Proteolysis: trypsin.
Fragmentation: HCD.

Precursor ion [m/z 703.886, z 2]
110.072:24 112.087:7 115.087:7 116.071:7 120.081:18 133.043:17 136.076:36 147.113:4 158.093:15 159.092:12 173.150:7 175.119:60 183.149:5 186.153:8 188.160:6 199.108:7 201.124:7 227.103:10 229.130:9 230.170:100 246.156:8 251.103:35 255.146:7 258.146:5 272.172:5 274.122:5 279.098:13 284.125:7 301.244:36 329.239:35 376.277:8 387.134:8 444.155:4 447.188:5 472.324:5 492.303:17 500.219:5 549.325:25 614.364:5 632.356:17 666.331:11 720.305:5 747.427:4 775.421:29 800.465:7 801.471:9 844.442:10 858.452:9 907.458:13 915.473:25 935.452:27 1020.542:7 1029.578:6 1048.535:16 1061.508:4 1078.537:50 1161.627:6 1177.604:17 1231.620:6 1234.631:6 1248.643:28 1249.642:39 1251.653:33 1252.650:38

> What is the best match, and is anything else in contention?
(+229.16)-VYGPEC(+57.02)LIAR
Match confidence: 0.99
Could also be: none

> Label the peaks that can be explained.
- y1, 175.119
- y2, 246.156
- y4, 472.324
- y5, 632.356
- y7, 858.452
- y8, 915.473
- y9, 1078.537
- b1, 329.239
- b2, 492.303
- b3, 549.325
- b5, 775.421
- b6, 935.452
- b7, 1048.535
- b8, 1161.627
- y1-NH3, 158.093
- y2-NH3, 229.130
- y9-NH3, 1061.508
- a1, 301.244
- a5, 747.427
- a6, 907.458
- a7, 1020.542
- PE-CO internal, 199.108
- PE internal, 227.103
- C(+57.02)L internal, 274.122
- GPE internal, 284.125
- PEC(+57.02) internal, 387.134
- GPEC(+57.02) internal, 444.155
- YGPE internal, 447.188
- PEC(+57.02)L internal, 500.219
- R-NH3 immonium, 112.087
- C(cam) immonium, 133.043
- Y immonium, 136.076
- cleaved tag, 230.170

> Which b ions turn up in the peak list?
b1, b2, b3, b5, b6, b7 and b8.